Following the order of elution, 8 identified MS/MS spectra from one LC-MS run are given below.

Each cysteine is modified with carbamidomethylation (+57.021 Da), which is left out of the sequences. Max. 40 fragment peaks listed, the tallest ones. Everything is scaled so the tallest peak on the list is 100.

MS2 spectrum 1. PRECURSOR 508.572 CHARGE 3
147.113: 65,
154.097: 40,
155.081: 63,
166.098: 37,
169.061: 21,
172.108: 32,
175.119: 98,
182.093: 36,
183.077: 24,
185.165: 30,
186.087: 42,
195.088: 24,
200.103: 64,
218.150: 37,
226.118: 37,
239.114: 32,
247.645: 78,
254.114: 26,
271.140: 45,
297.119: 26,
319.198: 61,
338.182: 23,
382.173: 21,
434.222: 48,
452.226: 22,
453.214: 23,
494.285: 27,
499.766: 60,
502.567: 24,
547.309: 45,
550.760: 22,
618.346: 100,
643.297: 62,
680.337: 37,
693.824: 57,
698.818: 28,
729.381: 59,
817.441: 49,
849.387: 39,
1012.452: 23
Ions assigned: 175.119 (y1); 239.114 (b2); 247.645 (y3++); 494.285 (y3); 502.567 (parent-H2O+++); 550.760 (y9++); 643.297 (y11++); 693.824 (y12++); 849.387 (y7-NH3); 1012.452 (y8-NH3)
Proposed peptides:
#1 HTGQAYGAEDYRR (good, 85%)
Modified residues: none | Specificity: one end was not made by the enzyme | Order not shown by the fragments: G3-Q4, A5-D10, Y11-R12

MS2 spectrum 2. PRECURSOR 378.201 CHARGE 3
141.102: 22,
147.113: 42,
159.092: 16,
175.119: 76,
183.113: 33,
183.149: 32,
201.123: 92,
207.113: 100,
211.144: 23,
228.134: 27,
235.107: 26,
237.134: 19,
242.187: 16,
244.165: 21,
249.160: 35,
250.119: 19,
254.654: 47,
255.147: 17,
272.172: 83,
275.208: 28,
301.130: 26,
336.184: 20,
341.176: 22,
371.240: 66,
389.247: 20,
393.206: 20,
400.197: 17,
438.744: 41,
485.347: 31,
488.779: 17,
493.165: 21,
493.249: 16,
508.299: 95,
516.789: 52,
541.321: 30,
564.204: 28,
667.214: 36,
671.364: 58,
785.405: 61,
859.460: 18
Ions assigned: 175.119 (y1); 207.113 (a2); 228.134 (int. LN); 235.107 (b2); 237.134 (int. HV); 254.654 (y4++); 255.147 (y2-NH3); 272.172 (y2); 301.130 (int. YH); 336.184 (y5++); 371.240 (y3); 393.206 (y6++); 400.197 (int. YHV); 508.299 (y4); 671.364 (y5); 785.405 (y6)
Proposed peptides:
#1 AYLNYHVPR (firm, 99%)
Modified residues: none | Specificity: one end was not made by the enzyme | Order not shown by the fragments: A1-Y2

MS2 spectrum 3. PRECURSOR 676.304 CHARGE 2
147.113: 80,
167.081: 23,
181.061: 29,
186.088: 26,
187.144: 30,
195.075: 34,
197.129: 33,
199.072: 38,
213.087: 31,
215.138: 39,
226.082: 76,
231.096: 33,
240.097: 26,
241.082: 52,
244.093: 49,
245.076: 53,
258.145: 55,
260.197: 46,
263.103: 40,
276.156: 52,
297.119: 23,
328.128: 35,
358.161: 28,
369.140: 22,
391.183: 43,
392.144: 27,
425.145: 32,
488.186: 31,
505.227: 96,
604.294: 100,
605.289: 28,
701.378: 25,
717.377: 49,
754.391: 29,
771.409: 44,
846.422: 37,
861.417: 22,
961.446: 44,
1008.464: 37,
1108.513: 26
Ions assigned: 147.113 (y1); 226.082 (b2-H2O); 244.093 (b2); 245.076 (int. DE); 258.145 (y2-H2O); 263.103 (int. FD); 276.156 (y2); 358.161 (int. DEI); 391.183 (y3); 392.144 (int. FDE); 505.227 (y4); 604.294 (y5); 717.377 (y6); 846.422 (y7); 961.446 (y8); 1108.513 (y9)
Proposed peptides:
#1 ENFDEIVNDEK (firm, 99%)
Modified residues: none | Specificity: one end was not made by the enzyme | Order not shown by the fragments: E1-N2

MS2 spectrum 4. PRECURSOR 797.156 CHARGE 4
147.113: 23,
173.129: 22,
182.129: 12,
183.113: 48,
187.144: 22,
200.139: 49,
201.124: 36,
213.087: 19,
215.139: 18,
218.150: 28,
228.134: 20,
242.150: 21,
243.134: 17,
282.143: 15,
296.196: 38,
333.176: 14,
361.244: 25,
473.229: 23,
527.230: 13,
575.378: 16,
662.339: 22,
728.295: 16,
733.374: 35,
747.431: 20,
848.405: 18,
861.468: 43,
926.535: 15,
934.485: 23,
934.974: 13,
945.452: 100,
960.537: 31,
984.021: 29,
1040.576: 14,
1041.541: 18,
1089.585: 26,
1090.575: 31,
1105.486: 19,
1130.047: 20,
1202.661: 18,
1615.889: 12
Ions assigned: 147.113 (y1); 173.129 (a2); 183.113 (b2-H2O); 187.144 (int. TI-CO); 200.139 (y2-H2O); 201.124 (b2); 213.087 (int. DP); 215.139 (int. TI); 218.150 (y2); 228.134 (int. VQ); 242.150 (int. IAG); 243.134 (int. LE); 296.196 (b3-H2O); 333.176 (y3); 473.229 (y9++); 662.339 (y6); 733.374 (y7); 848.405 (y8); 926.535 (b10); 934.485 (b18++); 945.452 (y9); 984.021 (b19++); 1040.576 (b20++); 1105.486 (y10); 1130.047 (y20++)
Proposed peptides:
#1 VTIAGLAGKDPVQCSRDVVICPDASLEDAK at M+1 (good, 90%)
Modified residues: only the fixed ones | Order not shown by the fragments: V1-T2, I3-D10, P11-V18, S25-E27

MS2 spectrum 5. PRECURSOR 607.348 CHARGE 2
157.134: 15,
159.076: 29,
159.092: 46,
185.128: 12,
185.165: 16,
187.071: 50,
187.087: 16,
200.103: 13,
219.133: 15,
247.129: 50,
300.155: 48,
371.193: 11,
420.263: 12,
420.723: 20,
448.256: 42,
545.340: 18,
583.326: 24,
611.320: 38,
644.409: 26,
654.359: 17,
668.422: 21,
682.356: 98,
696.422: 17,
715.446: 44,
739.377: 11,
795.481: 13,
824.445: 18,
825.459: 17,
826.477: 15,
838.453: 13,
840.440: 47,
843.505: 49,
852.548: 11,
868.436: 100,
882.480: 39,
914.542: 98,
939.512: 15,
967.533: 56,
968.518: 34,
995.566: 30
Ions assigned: 159.076 (a2); 187.071 (b2); 219.133 (y2); 300.155 (b3); 371.193 (b4); 545.340 (y5); 644.409 (y6); 715.446 (y7); 825.459 (b8); 826.477 (y8-NH3); 843.505 (y8); 882.480 (b9); 914.542 (y9); 995.566 (b10)
Proposed peptides:
#1 DAIAQAVRGLVT (firm, 99%)
Modified residues: none | Specificity: one end was not made by the enzyme | Order not shown by the fragments: D1-A2, V11-T12

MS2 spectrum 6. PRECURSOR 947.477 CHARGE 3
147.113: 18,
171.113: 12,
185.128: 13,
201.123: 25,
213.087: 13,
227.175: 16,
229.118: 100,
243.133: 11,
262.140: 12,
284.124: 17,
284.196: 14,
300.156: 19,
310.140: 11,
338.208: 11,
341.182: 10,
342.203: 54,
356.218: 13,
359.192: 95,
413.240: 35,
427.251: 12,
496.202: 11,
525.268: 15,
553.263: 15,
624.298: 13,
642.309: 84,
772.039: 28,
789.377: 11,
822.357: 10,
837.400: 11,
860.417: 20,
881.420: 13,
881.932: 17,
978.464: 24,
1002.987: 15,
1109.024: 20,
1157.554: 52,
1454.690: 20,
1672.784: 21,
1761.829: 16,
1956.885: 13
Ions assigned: 147.113 (y1); 185.128 (int. LA); 201.123 (a2); 213.087 (int. PD); 227.175 (int. IL); 229.118 (b2); 243.133 (int. EI); 262.140 (y2); 284.124 (int. PGE); 310.140 (int. PPD); 338.208 (int. EIL-H2O); 341.182 (y3-H2O); 342.203 (b3); 356.218 (int. EIL); 359.192 (y3); 496.202 (int. PGEPD); 553.263 (int. PPDGSV); 624.298 (y6-H2O); 642.309 (y6); 789.377 (y7); 860.417 (y8); 881.420 (y16++); 1002.987 (y19++); 1109.024 (y21++); 1157.554 (y22++); 1761.829 (y16)
Proposed peptides:
#1 VEILAPPDGSVPGDRITFDAFPGEPDK at M+1 (good, 90%)
Modified residues: none | Order not shown by the fragments: V1-E2, L4-A5, P7-D8, G9-V11, P12-D19, P22-E24

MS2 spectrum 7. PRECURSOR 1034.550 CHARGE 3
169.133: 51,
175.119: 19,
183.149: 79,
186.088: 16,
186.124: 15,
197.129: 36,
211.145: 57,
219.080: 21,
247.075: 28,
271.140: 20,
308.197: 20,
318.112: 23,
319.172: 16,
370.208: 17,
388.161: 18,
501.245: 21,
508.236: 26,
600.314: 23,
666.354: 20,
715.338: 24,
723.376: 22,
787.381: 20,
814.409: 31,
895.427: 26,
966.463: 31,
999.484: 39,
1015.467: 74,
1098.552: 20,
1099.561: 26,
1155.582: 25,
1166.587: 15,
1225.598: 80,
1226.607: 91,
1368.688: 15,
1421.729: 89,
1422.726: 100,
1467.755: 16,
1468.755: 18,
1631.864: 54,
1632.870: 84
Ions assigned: 169.133 (int. VP-CO); 175.119 (y1); 183.149 (int. PI-CO); 186.088 (int. GQ); 197.129 (int. VP); 211.145 (int. PI); 271.140 (int. GVN); 308.197 (int. PIP); 319.172 (y3); 370.208 (int. VGVN); 388.161 (b3); 501.245 (b4); 508.236 (y9++); 600.314 (b5); 715.338 (b6); 787.381 (y7); 814.409 (b7); 999.484 (b9); 1015.467 (y9); 1098.552 (b10); 1099.561 (b10 isotope); 1155.582 (b11); 1225.598 (y11); 1226.607 (y11 isotope); 1368.688 (b13); 1421.729 (y13); 1422.726 (y13 isotope); 1467.755 (b14); 1468.755 (b14 isotope); 1631.864 (y15); 1632.870 (y15 isotope)
Proposed peptides:
#1 YSHLVDVGQVGVNVPIPVPLPMFSFSGSR at M+3 (firm, 99%)
Modified residues: none | Order not shown by the fragments: Y1-H3, G8-Q9, V12-N13, P15-I16, P17-V18, P19-L20, P21-M22, F23-S26, G27-S28

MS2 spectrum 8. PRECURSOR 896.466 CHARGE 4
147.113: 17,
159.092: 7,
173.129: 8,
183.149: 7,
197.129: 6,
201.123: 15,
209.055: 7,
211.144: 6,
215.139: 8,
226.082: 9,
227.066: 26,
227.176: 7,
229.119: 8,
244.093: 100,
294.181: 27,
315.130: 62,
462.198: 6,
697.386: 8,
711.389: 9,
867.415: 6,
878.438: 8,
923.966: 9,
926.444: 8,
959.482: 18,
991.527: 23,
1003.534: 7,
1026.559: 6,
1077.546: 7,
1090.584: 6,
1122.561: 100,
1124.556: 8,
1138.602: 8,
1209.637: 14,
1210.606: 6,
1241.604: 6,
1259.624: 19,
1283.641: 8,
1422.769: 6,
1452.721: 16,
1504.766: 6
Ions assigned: 147.113 (y1); 173.129 (int. IS-CO); 197.129 (y3++); 201.123 (int. IS); 215.139 (int. LT); 226.082 (b2-H2O); 227.066 (b2-NH3); 229.119 (int. DL); 244.093 (b2); 294.181 (y2); 315.130 (b3); 462.198 (b4); 867.415 (y15++); 923.966 (y16++); 926.444 (y8); 959.482 (y17++); 1122.561 (y10); 1241.604 (y11-H2O); 1259.624 (y11); 1452.721 (b14)
Proposed peptides:
#1 DQAFLTGPHISVADLVAITELMHPVSTGCQVFK at M+1 (good, 90%)
Modified residues: only the fixed ones | Order not shown by the fragments: D1-Q2, L5-D14, L15-V16, T19-M22, P24-V25, S26-Q30

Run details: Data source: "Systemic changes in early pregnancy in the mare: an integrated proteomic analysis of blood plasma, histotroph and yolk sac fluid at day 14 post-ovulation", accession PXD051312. Sampled organism(s): Equus caballus. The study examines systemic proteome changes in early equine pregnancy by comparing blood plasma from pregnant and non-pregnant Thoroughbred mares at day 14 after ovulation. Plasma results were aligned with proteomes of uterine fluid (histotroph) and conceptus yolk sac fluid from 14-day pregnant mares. Protease: trypsin. Ion dissociation was performed by HCD.